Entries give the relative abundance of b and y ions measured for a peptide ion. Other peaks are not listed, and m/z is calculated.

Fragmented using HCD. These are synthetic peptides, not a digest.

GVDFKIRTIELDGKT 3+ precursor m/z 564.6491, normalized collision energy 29
> 768.425 999 "y13++"
> 694.383 755 "b12++"
> 157.097 466 "b2"
> 637.377 451 "y11++"
> 272.124 427 "b3"
> 722.893 402 "b13++"
> 710.912 389 "y12++"
> 120.066 380 "y1"
> 305.182 317 "y3"
> 573.330 273 "y10++"
> 786.941 260 "b14++"
> 580.327 245 "b10++"
> 636.869 155 "b11++"
> 660.372 121 "b6"
> 420.209 117 "y4"
> 248.160 99 "y2"
> 515.806 91 "b9++"
> 533.293 88 "y5"
> 459.264 80 "b8++"
> 516.788 78 "y9++"
> 662.336 77 "y6"
> 1159.647 64 "b10"
> 419.193 63 "b4"
> 408.740 62 "b7++"
> 1272.731 44 "b11"
> 1030.604 40 "b9"
> 1387.758 27 "b12"
> 547.287 25 "b5"
> 1444.779 24 "b13"
> 1273.747 22 "y11"
> 876.467 21 "y8"

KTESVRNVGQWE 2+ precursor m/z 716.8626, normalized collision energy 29
> 334.140 999 "y2"
> 550.296 989 "b10++"
> 1099.585 934 "b10"
> 643.336 818 "b11++"
> 1304.623 667 "y11"
> 1203.575 533 "y10"
> 1074.533 355 "y9"
> 971.527 326 "b9"
> 914.505 282 "b8"
> 888.432 222 "y7"
> 230.150 164 "b2"
> 148.060 146 "y1"
> 815.437 118 "b7"
> 987.501 101 "y8"
> 701.394 100 "b6"
> 359.193 96 "b3"
> 486.267 82 "b9++"
> 545.293 68 "b5"
> 462.198 60 "y3"
> 519.220 56 "y4"
> 457.756 34 "b8++"
> 1285.665 32 "b11"
> 618.288 29 "y5"
> 732.331 26 "y6"
> 446.225 21 "b4"
> 408.222 14 "b7++"

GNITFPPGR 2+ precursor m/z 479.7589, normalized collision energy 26
> 426.246 999 "y4"
> 674.362 723 "y6"
> 573.314 549 "y5"
> 172.072 280 "b2"
> 386.203 105 "b4"
> 285.156 78 "b3"
> 329.193 59 "y3"
> 787.446 52 "y7"
> 213.627 39 "y4++"
> 287.161 33 "y5++"
> 533.272 31 "b5"
> 175.119 30 "y1"
> 630.325 28 "b6"

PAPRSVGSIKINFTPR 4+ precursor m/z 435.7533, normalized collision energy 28
> 524.639 999 "y14+++"
> 548.318 491 "y15+++"
> 634.331 249 "y5"
> 169.097 186 "b2"
> 520.288 145 "y4"
> 747.415 115 "y6"
> 373.219 75 "y3"
> 272.172 60 "y2"
> 865.489 49 "b9"
> 616.362 49 "y11++"
> 374.211 41 "y6++"
> 566.827 41 "y10++"
> 438.259 41 "y7++"
> 497.296 41 "b10++"
> 175.119 28 "y1"
> 304.679 28 "b6++"

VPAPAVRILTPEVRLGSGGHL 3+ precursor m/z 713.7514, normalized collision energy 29
> 936.544 999 "y18++"
> 972.063 531 "y19++"
> 936.047 451 "b19++"
> 1020.589 404 "y20++"
> 197.128 321 "b2"
> 132.102 258 "y1"
> 448.259 251 "y9++"
> 268.166 162 "b3"
> 269.161 121 "y2"
> 1004.576 108 "b20++"
> 561.307 82 "y11++"
> 1121.606 82 "y11"
> 802.965 70 "y15++"

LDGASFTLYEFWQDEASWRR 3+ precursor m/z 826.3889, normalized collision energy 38
> 286.140 999 "b3"
> 175.119 842 "y1"
> 229.118 833 "b2"
> 804.411 594 "y6"
> 1060.995 538 "y16++"
> 943.945 524 "y14++"
> 1125.024 439 "y18++"
> 1017.479 426 "y15++"
> 690.826 415 "y10++"
> 836.879 406 "y12++"
> 1182.538 280 "y19++"
> 893.421 252 "y13++"
> 402.709 241 "y6++"
> 675.369 228 "y5"
> 755.347 213 "y11++"
> 805.409 181 "b8"
> 617.292 113 "y9++"

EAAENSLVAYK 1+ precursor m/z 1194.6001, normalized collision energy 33
> 480.282 999 "y4"
> 381.213 646 "y3"
> 602.242 579 "b6"
> 715.326 488 "b7"
> 310.176 377 "y2"
> 593.366 363 "y5"
> 680.398 320 "y6"
> 814.394 296 "b8"
> 201.087 293 "b2"
> 794.441 259 "y7"
> 272.124 253 "b3"
> 401.167 240 "b4"
> 515.210 199 "b5"
> 147.113 159 "y1"
> 885.431 143 "b9"
> 994.520 129 "y9"
> 923.483 86 "y8"
> 1048.495 67 "b10"
> 1065.557 38 "y10"